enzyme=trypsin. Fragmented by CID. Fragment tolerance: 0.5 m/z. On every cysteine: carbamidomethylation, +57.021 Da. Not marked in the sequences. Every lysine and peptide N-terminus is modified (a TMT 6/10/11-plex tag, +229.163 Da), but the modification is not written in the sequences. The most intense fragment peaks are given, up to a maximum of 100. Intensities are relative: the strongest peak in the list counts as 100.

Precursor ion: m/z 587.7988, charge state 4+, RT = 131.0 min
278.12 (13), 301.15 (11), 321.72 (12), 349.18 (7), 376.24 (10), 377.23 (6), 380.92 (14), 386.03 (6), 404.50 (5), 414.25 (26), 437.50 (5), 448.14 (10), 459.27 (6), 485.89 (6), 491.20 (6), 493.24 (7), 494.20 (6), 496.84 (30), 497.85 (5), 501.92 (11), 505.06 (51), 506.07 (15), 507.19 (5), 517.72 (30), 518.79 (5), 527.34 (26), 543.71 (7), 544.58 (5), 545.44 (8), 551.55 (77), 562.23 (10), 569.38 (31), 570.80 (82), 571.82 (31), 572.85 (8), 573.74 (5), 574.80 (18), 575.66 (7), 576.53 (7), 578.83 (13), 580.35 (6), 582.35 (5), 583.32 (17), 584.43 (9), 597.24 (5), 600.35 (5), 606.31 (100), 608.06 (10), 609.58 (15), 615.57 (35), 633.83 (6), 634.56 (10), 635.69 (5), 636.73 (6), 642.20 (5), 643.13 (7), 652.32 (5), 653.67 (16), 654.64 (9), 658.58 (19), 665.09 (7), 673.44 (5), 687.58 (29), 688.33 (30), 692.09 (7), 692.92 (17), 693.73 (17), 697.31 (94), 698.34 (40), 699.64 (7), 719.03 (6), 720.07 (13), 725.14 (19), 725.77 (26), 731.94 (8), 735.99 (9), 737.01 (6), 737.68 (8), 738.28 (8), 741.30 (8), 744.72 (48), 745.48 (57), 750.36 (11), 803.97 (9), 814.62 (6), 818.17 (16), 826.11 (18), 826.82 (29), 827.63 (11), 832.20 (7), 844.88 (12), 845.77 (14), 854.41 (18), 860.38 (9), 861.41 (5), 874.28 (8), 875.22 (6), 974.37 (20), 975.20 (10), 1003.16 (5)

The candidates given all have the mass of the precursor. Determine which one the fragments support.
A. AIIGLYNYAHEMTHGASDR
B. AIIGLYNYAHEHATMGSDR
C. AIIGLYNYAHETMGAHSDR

A: AIIGLYNYAHEMTHGASDR.

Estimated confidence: 99%
Interpreted peaks: b1 = 301.15, y6++ = 321.72, y10+++ = 380.92, b2 = 414.25, y4 = 448.14, y5 = 505.06, y5 isotope = 506.07, b3 = 527.34, y10++ = 570.80, y11++ = 606.31, y16+++ = 608.06, b14+++ = 615.57, y6 = 642.20, y12++ = 687.58, b5 = 697.31, b5 isotope = 698.34, b11++ = 737.68, y13++ = 744.72, y14++ = 826.11, b6 = 860.38, b6 isotope = 861.41, y8 = 874.28, b7 = 974.37, b7 isotope = 975.20, y9 = 1003.16